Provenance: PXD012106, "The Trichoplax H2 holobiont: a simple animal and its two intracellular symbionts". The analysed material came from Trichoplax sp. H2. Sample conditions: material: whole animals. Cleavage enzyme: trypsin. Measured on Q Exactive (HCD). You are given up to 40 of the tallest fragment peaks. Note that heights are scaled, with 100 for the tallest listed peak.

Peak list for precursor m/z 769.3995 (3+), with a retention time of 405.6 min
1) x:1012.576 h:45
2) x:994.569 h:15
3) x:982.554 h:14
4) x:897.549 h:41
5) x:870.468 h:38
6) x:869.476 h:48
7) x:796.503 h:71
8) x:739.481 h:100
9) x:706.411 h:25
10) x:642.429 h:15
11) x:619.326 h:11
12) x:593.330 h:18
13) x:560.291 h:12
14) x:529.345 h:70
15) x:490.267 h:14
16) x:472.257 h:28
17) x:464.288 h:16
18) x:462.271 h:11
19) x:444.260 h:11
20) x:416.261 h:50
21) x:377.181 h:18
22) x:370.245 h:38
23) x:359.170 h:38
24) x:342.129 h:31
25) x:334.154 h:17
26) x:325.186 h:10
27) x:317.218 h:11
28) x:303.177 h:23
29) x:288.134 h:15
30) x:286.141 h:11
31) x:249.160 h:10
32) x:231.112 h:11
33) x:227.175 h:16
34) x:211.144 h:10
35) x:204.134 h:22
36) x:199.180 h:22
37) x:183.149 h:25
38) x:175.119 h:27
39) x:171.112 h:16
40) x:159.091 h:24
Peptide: AGFTIFWADDGLDTGPILLQR
Match confidence: 99%
Competing matches: none close
Calculated monoisotopic mass: 2305.1743 Da | Mass error: +1.0 ppm | Explained intensity: 72% | Cleavages seen: 11 of 20 | Protein match: 10-formyltetrahydrofolate dehydrogenase (TRIADDRAFT_37496, B3RUH8) | Residues: 150-170 | Observed mass: 2305.177 Da | Stretches of unproven order: A1-T4, F6-L12
Identified fragments: 739.48 y6; 796.50 y7; 529.35 y4; 416.26 y3; 1012.58 y9; 897.55 y8; 359.17 b4-H2O; 370.25 y6(2+); 472.26 b5-H2O; 175.12 y1; 183.15 PI-CO internal; 159.09 immonium W; 303.18 y2; 199.18 IL-CO internal; 377.18 b4; 334.15 FW internal; 227.18 IL internal; 171.11 GL internal; 642.43 y5; 994.57 y9-H2O; 490.27 b5; 286.14 DGL internal; 462.27 a5; 619.33 b6-H2O; 211.14 PI internal